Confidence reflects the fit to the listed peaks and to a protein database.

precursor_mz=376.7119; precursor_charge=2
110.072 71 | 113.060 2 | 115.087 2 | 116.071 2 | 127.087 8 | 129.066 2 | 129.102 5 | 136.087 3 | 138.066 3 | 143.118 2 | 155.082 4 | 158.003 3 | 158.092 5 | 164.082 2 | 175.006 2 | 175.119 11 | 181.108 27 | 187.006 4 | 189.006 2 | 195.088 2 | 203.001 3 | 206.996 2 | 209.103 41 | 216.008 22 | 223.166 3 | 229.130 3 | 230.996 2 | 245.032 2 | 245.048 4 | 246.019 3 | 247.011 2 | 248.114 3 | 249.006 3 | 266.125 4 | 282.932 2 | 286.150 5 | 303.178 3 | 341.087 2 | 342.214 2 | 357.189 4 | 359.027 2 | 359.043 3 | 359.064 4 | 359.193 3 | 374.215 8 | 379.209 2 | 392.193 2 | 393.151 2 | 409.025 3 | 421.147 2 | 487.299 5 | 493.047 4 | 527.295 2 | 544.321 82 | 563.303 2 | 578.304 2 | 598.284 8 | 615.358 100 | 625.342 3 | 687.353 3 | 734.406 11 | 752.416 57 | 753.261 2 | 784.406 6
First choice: HGAALQR
Estimated confidence: 0.35
Alternative assignments: HQIAGAR (confidence 0.20)
The evidence is split between these peptides.
Fragment assignments (first sequence): 110.072 imm H, 158.092 y1-NH3, 175.119 y1, 195.088 b2, 248.114 b3-H2O, 266.125 b3, 286.150 y2-NH3, 303.178 y2, 487.299 y4, 578.304 b6, 615.358 y6, 752.416 precursor

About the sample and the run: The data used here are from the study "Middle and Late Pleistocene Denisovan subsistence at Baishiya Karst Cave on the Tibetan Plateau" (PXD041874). Digestion of the proteins employed trypsin. The spectra were recorded on Orbitrap Exploris 480.